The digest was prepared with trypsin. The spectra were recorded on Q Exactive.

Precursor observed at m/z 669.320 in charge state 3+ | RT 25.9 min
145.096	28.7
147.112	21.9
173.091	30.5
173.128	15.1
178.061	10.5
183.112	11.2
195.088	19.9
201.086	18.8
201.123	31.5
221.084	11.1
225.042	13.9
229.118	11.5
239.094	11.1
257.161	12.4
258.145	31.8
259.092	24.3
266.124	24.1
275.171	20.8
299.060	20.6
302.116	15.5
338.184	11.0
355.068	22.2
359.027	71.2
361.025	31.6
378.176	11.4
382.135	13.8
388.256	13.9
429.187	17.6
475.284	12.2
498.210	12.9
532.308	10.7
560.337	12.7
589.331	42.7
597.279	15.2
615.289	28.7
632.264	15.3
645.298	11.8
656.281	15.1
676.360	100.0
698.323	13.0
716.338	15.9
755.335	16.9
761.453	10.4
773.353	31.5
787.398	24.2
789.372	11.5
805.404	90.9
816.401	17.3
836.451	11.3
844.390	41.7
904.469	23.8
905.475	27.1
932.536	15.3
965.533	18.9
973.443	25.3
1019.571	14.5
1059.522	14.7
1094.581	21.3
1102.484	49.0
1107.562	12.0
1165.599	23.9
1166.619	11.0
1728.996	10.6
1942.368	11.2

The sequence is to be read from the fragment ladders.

A precursor at m/z 669.320 with charge 3+ means a neutral mass of 2004.938 Da.

With water plus a proton (19.018) as the starting point, the y ladder from the C-terminus reads:
y1 147.112: +128.094 = K
y2 275.171: +128.059 = Q
y3 388.256: +113.085 = L/I
y4 475.284: +87.028 = S
y5 532.308: +57.024 = G
y6 589.331: +57.023 = G
y7 676.360: +87.029 = S
y8 805.404: +129.044 = E
y9 904.469: +99.065 = V
Gap between the last y ion and the whole peptide (MH+): 1101.48 = an unassigned stretch

From the N-terminus, the b series, with one proton (1.007) as its origin:
b2 195.088: +194.081 = possibly G + H (order not shown)
b3 266.124: +71.036 = A
b4 429.187: +163.063 = Y
b6 615.289: +186.102 = possibly S + V (order not shown)
b7 716.338: +101.049 = T
b8 773.353: +57.015 = G
b9 844.390: +71.037 = A
b10 973.443: +129.053 = E
b11 1102.484: +129.041 = E

That gives [194.081]AY[186.102]TGAEEVESGGSLQK; these steps do not settle the rest. Any L could be I.

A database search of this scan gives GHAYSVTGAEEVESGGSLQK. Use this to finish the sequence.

GH accounts for the 194.081 gap (calc. 194.080).
SV accounts for the 186.102 gap (calc. 186.100).
The peptide's calculated mass is 2004.939 Da.

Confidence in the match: 99%
Labelled peaks: 147.112 -> y1 +K, 275.171 -> y2 +Q, 388.256 -> y3 +L, 475.284 -> y4 +S, 532.308 -> y5 +G, 589.331 -> y6 +G, 676.360 -> y7 +S, 805.404 -> y8 +E, 904.469 -> y9 +V, 789.372 -> y16^2+, 195.088 -> b2 +GH, 266.124 -> b3 +A, 429.187 -> b4 +Y, 615.289 -> b6 +SV, 716.338 -> b7 +T, 773.353 -> b8 +G, 844.390 -> b9 +A, 973.443 -> b10 +E, 1102.484 -> b11 +E, 257.161 -> y2-H2O, 258.145 -> y2-NH3, 787.398 -> y8-H2O, 498.210 -> b5-H2O, 597.279 -> b6-H2O, 698.323 -> b7-H2O, 755.335 -> b8-H2O, 378.176 -> b8-H2O^2+, 816.401 -> a9, 173.091 -> internal AE-CO, 173.128 -> internal VT-CO, 183.112 -> internal VT-H2O, 201.086 -> internal AE, 201.123 -> internal VT, 229.118 -> internal EV, 259.092 -> internal EE, 905.475 -> y9 isotope